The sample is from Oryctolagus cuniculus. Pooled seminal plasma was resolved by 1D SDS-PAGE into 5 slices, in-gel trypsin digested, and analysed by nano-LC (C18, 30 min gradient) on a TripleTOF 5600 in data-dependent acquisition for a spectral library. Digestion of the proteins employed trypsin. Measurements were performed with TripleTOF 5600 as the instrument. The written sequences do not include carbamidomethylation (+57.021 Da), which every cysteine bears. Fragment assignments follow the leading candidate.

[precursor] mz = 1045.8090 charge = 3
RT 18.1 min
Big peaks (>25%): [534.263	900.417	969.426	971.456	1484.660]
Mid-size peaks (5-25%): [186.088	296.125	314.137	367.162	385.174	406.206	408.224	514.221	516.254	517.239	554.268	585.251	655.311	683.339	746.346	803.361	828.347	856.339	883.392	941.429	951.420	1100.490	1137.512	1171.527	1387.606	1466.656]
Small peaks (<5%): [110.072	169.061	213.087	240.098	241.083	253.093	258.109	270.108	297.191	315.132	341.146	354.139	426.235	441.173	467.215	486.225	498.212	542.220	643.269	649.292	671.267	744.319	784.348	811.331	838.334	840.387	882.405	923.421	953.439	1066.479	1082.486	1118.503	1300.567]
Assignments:
m/z 110.07: imm H
m/z 169.06: b2-NH3
m/z 186.09: b2
m/z 213.09: internal-PD
m/z 240.10: internal-QE-H2O
m/z 253.09: internal-DH
m/z 258.11: internal-QE
m/z 270.11: internal-GPD
m/z 296.13: internal-EPS-H2O
m/z 297.19: internal-PAK
m/z 314.14: internal-EPS
m/z 315.13: b3
m/z 341.15: internal-PDQ
m/z 354.14: internal-TDH
m/z 367.16: internal-PGPD
m/z 385.17: internal-PSEA
m/z 406.21: y4
m/z 426.24: internal-PAKE
m/z 441.17: internal-STDH
m/z 486.23: y10++
m/z 516.25: y5-H2O
m/z 517.24: y5-NH3
m/z 534.26: y5
m/z 585.25: internal-PSEAEA
m/z 649.29: y6
m/z 683.34: internal-PAKEQE
m/z 746.35: y7
m/z 803.36: y8
m/z 828.35: a8
m/z 838.33: b8-H2O
m/z 856.34: b8
m/z 882.41: y9-H2O
m/z 883.39: y9-NH3
m/z 900.42: y9
m/z 941.43: a9
m/z 951.42: b9-H2O
m/z 953.44: y10-H2O
m/z 969.43: b9
m/z 971.46: y10
m/z 1066.48: b10
m/z 1082.49: y11-H2O
m/z 1100.49: y11
m/z 1118.50: b21++
m/z 1137.51: b11
m/z 1171.53: y12
m/z 1300.57: y13
m/z 1387.61: y14
m/z 1466.66: y15-H2O
m/z 1484.66: y15
Likeliest peptide: GQETSTDHLPAKEQEPSEAEAPGPDQGSSR - 0.99
Modified residues: none | Formula: C127H199N39O54 | Precursor error: +0.9 ppm | Matched intensity: 89% | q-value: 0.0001 | Neutral mass: 3134.405 Da